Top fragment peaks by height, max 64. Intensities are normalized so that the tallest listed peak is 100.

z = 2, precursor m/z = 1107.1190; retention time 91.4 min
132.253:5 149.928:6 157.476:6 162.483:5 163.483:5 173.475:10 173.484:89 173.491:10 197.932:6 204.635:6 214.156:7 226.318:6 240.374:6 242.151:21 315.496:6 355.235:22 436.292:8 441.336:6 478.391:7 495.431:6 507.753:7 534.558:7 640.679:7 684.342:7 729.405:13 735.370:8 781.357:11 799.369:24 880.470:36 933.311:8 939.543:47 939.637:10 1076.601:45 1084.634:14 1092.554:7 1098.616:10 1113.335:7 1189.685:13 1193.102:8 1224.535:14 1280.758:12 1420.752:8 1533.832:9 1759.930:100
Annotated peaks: y(6)+ = 729.405, y(8)+ = 939.543, y(9)+ = 1076.601, y(10)+ = 1189.685, y(12)+ = 1420.752, y(13)+ = 1533.832, y(15)+ = 1759.930, y(15)++ = 880.470, b(2)+ = 242.151, b(3)+ = 355.235, b(4)-H2O+ = 436.292, a(2)+ = 214.156, internal PELC[Carbamidomethyl]AI = 684.342
Match: QILVPELC[Carbamidomethyl]AIHPIPASLWR (confident)
Modifications: carbamidomethylation on C8 | Molecular formula: C103H165N27O25S | Calculated mass: 2212.2191 Da | Share of listed intensity explained: 50% | Bond coverage: 9 of 18 | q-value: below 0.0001 | From protein: Endoribonuclease Dicer (DICER1, Q9UPY3) | Protein positions: 1031-1049 | Protein's organism: Homo sapiens | Order taken from the database: Q1-I2, P5-E6, C8-A9, P12-I13, P14-R19

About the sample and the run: The sample under study is from Homo sapiens. The sample: strain: HEK293 (PKR suppressed); material: cells; time: 48 h after transfection; extract: GFP-Trap pull-down, tryptic digest. For digestion, trypsin was used. The mass spectrometer was Orbitrap Fusion.